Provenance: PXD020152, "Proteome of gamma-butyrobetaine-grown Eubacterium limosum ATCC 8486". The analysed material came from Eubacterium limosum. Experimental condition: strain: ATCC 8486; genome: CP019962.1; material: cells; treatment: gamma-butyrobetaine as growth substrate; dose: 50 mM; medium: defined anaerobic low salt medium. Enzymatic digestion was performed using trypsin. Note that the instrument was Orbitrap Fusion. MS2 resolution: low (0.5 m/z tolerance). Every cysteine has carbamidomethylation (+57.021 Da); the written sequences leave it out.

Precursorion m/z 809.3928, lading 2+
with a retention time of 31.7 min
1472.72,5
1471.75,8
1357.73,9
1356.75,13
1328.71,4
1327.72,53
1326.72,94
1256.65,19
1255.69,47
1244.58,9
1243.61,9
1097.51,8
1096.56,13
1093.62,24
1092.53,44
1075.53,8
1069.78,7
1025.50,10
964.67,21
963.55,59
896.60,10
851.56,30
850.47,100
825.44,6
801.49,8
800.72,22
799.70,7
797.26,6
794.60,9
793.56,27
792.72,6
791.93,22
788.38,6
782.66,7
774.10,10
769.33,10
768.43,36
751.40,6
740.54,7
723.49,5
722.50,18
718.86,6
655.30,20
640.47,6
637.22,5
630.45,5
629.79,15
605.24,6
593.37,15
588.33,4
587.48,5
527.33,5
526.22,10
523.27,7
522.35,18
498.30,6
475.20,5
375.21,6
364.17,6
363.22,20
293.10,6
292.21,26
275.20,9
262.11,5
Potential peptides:
1. YQAYEIGAEAFIDK: 0.99
Modified residues: none
Chemical formula: C75H108N16O24
Calculated mass: 1616.7722 Da
Error: -0.7 ppm
Explained intensity: 86%
Cleavages seen: 12 of 13
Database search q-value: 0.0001
Taxon: Eubacterium limosum
Observed mass: 1616.771 Da
Stretches of unproven order: Y1-Q2
Ion assignments: 262.11 y(2) +DK, 375.21 y(3) +I, 522.35 y(4) +F, 593.37 y(5) +A, 722.50 y(6) +E, 793.56 y(7) +A, 850.47 y(8) +G, 963.55 y(9) +I, 1092.53 y(10) +E, 1255.69 y(11) +Y, 1326.72 y(12) +A, 292.21 b(2) +YQ, 363.22 b(3) +A, 526.22 b(4) +Y, 655.30 b(5) +E, 768.43 b(6) +I, 825.44 b(7) +G, 896.60 b(8) +A, 1025.50 b(9) +E, 1096.56 b(10) +A, 1243.61 b(11) +F, 1356.75 b(12) +I, 1471.75 b(13) +D, 1075.53 y(10)-NH3, 275.20 b(2)-NH3, 637.22 b(5)-H2O, 751.40 b(6)-NH3, 498.30 a(4), 740.54 a(6), 800.72 p-H2O++, 364.17 b(3) isotope, 523.27 y(4) isotope, 527.33 b(4) isotope, 723.49 y(6) isotope, 769.33 b(6) isotope, 794.60 y(7) isotope, 851.56 y(8) isotope, 964.67 y(9) isotope, 1093.62 y(10) isotope, 1097.51 b(10) isotope, 1256.65 y(11) isotope, 1327.72 y(12) isotope, 1357.73 b(12) isotope, 1472.72 b(13) isotope